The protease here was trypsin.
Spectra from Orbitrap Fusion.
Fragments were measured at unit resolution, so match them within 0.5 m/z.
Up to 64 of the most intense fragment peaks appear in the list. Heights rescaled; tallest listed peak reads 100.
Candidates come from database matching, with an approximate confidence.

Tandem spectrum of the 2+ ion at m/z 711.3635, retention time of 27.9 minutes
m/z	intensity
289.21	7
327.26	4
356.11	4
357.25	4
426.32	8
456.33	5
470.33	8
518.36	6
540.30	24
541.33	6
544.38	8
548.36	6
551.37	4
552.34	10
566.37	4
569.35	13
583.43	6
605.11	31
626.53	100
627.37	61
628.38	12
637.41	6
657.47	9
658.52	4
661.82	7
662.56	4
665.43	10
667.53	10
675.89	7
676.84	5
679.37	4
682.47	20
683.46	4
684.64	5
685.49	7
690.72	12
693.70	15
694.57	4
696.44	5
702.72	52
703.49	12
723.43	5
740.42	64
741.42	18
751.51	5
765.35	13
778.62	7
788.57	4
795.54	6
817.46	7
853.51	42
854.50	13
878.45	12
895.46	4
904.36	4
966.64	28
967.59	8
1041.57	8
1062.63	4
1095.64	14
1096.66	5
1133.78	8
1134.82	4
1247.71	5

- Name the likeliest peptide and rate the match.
  GLPLYIC[Carbamidomethyl]SGTGQR
Certainty: confident, 99%

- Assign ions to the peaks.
  * 626.53 = y11^2
* 702.72 = precursor-H2O^2
* 605.11 = y6
* 765.35 = y7
* 878.45 = y8
* 657.47 = b6
* 1041.57 = y9
* 544.38 = b5
* 817.46 = b7
* 518.36 = y5
* 1247.71 = b12
* 658.52 = b6 isotope
* 1062.63 = b10
* 904.36 = b8